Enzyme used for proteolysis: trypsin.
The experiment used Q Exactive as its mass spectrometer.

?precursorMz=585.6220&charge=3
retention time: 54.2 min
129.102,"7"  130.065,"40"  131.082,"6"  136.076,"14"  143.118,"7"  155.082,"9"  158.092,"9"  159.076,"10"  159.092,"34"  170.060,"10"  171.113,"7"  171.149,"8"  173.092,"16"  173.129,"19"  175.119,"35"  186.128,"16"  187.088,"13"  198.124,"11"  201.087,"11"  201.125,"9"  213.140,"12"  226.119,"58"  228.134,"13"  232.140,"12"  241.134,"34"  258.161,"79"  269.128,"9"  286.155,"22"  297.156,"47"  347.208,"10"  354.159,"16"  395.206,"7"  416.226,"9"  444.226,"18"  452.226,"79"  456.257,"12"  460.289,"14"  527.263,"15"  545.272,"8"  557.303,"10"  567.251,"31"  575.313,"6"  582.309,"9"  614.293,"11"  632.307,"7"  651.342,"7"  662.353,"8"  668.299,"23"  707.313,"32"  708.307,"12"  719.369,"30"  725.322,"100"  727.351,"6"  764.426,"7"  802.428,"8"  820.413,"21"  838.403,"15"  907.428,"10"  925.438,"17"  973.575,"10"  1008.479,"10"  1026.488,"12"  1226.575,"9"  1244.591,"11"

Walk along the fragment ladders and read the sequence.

For precursor m/z 585.6220 and charge 3+: neutral mass 1753.844 Da.

y ions, from the C-terminus, starting at water plus a proton (19.018):
y1 175.119: +156.101 = R
y2 232.140: +57.021 = G
y3 395.206: +163.066 = Y
y4 452.226: +57.020 = G
y5 567.251: +115.025 = D
y6 668.299: +101.048 = T
y7 725.322: +57.023 = G
y8 838.403: +113.081 = L/I
y9 925.438: +87.035 = S
y10 1026.488: +101.050 = T
y12 1244.591: +218.103 = possibly A + F
Difference between MH+ and the last y ion: 510.26 = an open gap

For the b series, read from the N-terminus and start from a proton (1.007):
b2 286.155: +285.148 = possibly E + R, or V + W
b 582.309: +296.154 = an open gap

Given the precursor mass, the b ion at 286.155 and the y ion at 1244.591 break bonds that are 225.11 apart: possibly P + Q
Given the precursor mass, the b ion at 582.309 and the y ion at 1244.591 break bonds that are 71.04 apart: A
Given the precursor mass, the b ion at 582.309 and the y ion at 1026.488 break bonds that are 147.06 apart: F

Result: [285.148 Da][225.11 Da]AFTSLGTDGYGR, incomplete where a mass is shown. L = Leu or Ile.

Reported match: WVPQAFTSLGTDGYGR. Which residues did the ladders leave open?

The gap of 285.148 is WV, calculated 285.148.
The gap of 225.11 is PQ, calculated 225.111.
The whole peptide comes to 1753.842 Da, against 1753.844 measured.

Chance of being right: 0.99
Ions assigned:
131.082  int. GT-CO
136.076  Imm-Y
143.118  int. LG-CO
158.092  y1-NH3
159.076  int. GT
159.092  Imm-W
171.113  int. LG
173.129  int. SL-CO
175.119  y1
198.124  int. PQ-CO
201.125  int. SL
226.119  int. PQ
232.140  y2
258.161  a2
286.155  b2
297.156  int. PQA
354.159  y7-H2O^2
395.206  y3
444.226  int. PQAF
452.226  y4
545.272  int. PQAFT
567.251  y5
582.309  b5
614.293  y12-NH3^2
632.307  int. PQAFTS
668.299  y6
707.313  y7-H2O
725.322  y7
838.403  y8
907.428  y9-H2O
925.438  y9
1008.479  y10-H2O
1026.488  y10
1226.575  y12-H2O
1244.591  y12